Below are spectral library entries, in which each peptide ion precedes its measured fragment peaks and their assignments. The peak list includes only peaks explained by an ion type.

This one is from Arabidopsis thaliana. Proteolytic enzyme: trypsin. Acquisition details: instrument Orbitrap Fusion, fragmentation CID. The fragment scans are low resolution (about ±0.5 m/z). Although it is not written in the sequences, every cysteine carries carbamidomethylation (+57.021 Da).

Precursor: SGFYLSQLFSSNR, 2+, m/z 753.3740
```
m=463.22 h=100 <y4>,
m=610.35 h=77 <y5>,
m=744.29 h=74 <precursor-H2O++>,
m=851.54 h=46 <y7>,
m=896.51 h=44 <b8>,
m=938.48 h=91 <y8>,
m=939.53 h=33 <y8 isotope>,
m=1043.57 h=69 <b9>,
m=1051.60 h=28 <y9>
```
Confidence in the match: 99%